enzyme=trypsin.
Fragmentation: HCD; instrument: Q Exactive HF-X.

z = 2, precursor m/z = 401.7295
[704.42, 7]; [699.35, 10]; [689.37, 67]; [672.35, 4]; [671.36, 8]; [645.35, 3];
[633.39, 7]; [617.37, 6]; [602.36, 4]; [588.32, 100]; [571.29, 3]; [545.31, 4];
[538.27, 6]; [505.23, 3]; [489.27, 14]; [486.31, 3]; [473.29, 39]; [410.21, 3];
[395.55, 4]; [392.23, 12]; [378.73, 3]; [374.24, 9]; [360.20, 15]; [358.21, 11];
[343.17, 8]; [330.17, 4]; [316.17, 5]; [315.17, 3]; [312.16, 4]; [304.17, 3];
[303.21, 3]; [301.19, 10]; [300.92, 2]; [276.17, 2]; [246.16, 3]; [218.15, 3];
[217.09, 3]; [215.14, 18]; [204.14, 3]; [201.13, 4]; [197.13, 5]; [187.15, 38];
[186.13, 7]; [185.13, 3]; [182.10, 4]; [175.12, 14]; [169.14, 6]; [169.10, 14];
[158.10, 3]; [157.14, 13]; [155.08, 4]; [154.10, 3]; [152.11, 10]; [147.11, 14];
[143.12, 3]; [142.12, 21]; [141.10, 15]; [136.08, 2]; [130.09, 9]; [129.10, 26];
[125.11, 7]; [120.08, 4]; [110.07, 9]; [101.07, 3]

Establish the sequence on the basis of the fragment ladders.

The uncharged mass of the precursor at m/z 401.7295 (2+) is 801.444 Da.

y-ion series, C-terminus onward, starting at 19.018 (water plus a proton):
y1 175.12: +156.10 = R
y2 246.16: +71.04 = A
y3 360.20: +114.04 = N
y4 473.29: +113.09 = L/I
y5 588.32: +115.03 = D
y6 689.37: +101.05 = T
Between the last y ion and the whole peptide (MH+): 113.08 = L/I

From the N-terminus, the b series, with one proton (1.007) as its origin:
b2 215.14: +214.13 = maybe L/I + T; order not shown
b3 330.17: +115.03 = D

Answer: the peptide is LTDINAR, with calculated mass 801.434 Da. The ladders do not distinguish L from I.

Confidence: 99%
Peak annotations:
y1 +R	175.12
y2 +A	246.16
y3 +N	360.20
y4 +I	473.29
y5 +D	588.32
y6 +T	689.37
b2 +LT	215.14
b3 +D	330.17
y1-17	158.10
y5-17	571.29
y6-18	671.36
b2-18	197.13
b3-18	312.16
a2	187.15
internal-TD	217.09